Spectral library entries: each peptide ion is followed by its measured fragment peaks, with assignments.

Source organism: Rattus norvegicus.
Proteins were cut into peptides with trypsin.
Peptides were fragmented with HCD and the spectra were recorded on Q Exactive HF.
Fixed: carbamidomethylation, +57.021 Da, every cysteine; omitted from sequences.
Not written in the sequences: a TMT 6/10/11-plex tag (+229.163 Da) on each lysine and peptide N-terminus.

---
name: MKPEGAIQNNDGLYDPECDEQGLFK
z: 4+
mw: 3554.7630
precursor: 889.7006
mass_to_charge: [101.071, 120.081, 133.043, 136.076, 199.108, 227.103, 230.170, 245.078, 276.065, 342.130, 376.276, 387.138, 402.253, 405.106, 450.256, 502.161, 523.345, 533.168, 536.816, 593.357, 597.326, 617.186, 631.204, 636.429, 648.228, 657.388, 693.451, 698.375, 714.410, 717.846, 718.470, 726.365, 746.228, 759.262, 771.430, 804.484, 816.282, 820.434, 821.512, 828.944, 848.943, 857.454, 861.435, 862.438, 891.452, 900.000, 905.488, 913.997, 944.568, 950.555, 974.133, 981.534, 987.029, 995.528, 1044.038, 1044.532, 1052.562, 1053.043, 1065.581, 1072.626, 1166.097, 1185.710, 1225.609, 1451.708]
abundance: [4, 5, 4, 15, 5, 14, 12, 4, 6, 6, 53, 10, 5, 8, 6, 22, 100, 5, 11, 20, 6, 6, 11, 21, 5, 19, 76, 7, 11, 6, 9, 87, 5, 9, 10, 8, 7, 5, 18, 30, 7, 48, 24, 39, 10, 14, 7, 42, 4, 8, 5, 5, 4, 21, 5, 14, 4, 75, 9, 4, 6, 7, 6, 11]
annotation: ["Q immonium", "F immonium", "C(cam) immonium", "Y immonium", "internal PE-CO", "internal PE", "cleaved tag", "internal DE", "internal CD", "internal DPE", "y1", null, null, "internal ECD", null, "internal DPEC", "y2", "internal CDEQ", "b6++", "b7++", null, null, "internal PECDE", "y3", null, "b8++", "y4", null, "b9++", "y10-NH3++", "b2", null, null, "internal PECDEQ", "b10++", "y5-NH3", null, "b11-NH3++", "y5", "b11++", "b12-NH3++", "b12++", null, null, null, null, "b13-NH3++", "b13++", "b4", "y6", null, null, null, "b14++", "b15-H2O++", "b15-NH3++", null, "b15++", "y7", "b6", "b17++", "b7", "y8", "y10"]
Estimated probability: 99%

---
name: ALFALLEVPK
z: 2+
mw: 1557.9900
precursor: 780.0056
mass_to_charge: [101.071, 107.967, 120.081, 136.076, 173.129, 175.120, 183.150, 216.742, 226.120, 230.171, 248.182, 273.214, 298.178, 301.208, 304.303, 311.137, 324.110, 326.137, 332.200, 343.254, 347.184, 349.246, 376.276, 377.236, 411.225, 411.845, 414.291, 424.221, 439.217, 447.317, 451.757, 452.260, 452.758, 473.329, 489.361, 518.349, 552.311, 561.362, 572.402, 632.399, 692.369, 693.373, 695.368, 701.442, 740.891, 745.483, 748.404, 749.395, 814.531, 815.524, 839.511, 858.577, 859.562, 868.454, 927.613, 987.613, 998.645, 1006.563, 1007.561, 1039.631, 1086.674, 1145.706, 1146.715, 1402.887]
abundance: [7, 21, 29, 8, 5, 5, 14, 63, 5, 50, 5, 7, 8, 20, 12, 9, 5, 8, 6, 7, 5, 5, 48, 7, 13, 5, 25, 8, 27, 19, 6, 7, 9, 100, 9, 10, 12, 20, 19, 42, 16, 20, 6, 21, 8, 33, 6, 21, 17, 7, 6, 16, 6, 5, 10, 25, 9, 6, 14, 8, 21, 6, 7, 9]
annotation: [null, null, "F immonium", null, null, null, null, null, null, "cleaved tag", null, "a1", null, "b1", null, null, null, null, "internal LFA", null, null, null, "y1", null, null, null, "b2", null, null, null, null, null, null, "y2", null, null, null, "b3", "y3", "b4", null, null, null, "y4", null, "b5", null, null, "y5", null, null, "b6", null, null, "y6", "b7", "y7", null, null, null, "b8", "y8", "y8 isotope", null]
Estimated probability: 99%